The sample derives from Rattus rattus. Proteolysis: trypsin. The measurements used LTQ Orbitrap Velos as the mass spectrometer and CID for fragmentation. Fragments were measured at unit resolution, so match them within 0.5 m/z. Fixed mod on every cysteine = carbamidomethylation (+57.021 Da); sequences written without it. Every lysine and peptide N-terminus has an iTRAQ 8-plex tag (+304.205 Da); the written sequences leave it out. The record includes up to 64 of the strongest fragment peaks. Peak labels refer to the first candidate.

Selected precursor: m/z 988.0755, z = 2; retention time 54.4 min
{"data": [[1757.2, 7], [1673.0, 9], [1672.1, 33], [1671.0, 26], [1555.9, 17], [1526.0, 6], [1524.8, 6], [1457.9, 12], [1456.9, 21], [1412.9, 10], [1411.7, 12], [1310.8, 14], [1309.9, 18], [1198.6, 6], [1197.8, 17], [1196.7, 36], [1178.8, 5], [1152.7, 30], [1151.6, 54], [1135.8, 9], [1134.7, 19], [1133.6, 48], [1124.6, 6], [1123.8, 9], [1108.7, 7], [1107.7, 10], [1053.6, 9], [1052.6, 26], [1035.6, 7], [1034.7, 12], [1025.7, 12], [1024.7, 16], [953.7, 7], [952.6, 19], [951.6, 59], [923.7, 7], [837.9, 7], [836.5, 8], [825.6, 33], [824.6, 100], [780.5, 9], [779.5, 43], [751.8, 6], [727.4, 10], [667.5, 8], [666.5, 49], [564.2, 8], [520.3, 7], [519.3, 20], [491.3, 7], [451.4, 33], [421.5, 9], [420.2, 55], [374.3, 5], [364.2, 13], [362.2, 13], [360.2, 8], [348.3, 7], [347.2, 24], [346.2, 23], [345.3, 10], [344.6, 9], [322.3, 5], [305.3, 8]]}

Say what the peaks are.
451.4 y1 +K | 824.6 y4 +PYI | 923.7 y5 +V | 1024.7 y6 +T | 1196.7 y8 +GD | 1309.9 y9 +L | 1456.9 y10 +F | 1555.9 y11 +V | 420.2 b1 +D | 519.3 b2 +V | 666.5 b3 +F | 779.5 b4 +L | 836.5 b5 +G | 951.6 b6 +D | 1052.6 b7 +T | 1151.6 b8 +V | 1411.7 b10 +PY | 1524.8 b11 +I | 1178.8 y8-H2O | 1034.7 b7-H2O | 1133.6 b8-H2O | 491.3 a2 | 520.3 b2 13C | 667.5 b3 13C | 780.5 b4 13C | 825.6 y4 13C | 952.6 b6 13C | 1025.7 y6 13C | 1035.6 b7-H2O 13C | 1053.6 b7 13C | 1134.7 b8-H2O 13C | 1152.7 b8 13C | 1197.8 y8 13C | 1310.8 y9 13C | 1412.9 b10 13C | 1457.9 y10 13C

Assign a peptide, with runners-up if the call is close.
DVFLGDTVPYIK
How sure: high

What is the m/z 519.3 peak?
Ion b2 is the peak at m/z 519.3: the first 2 residues (DV), charge 1+.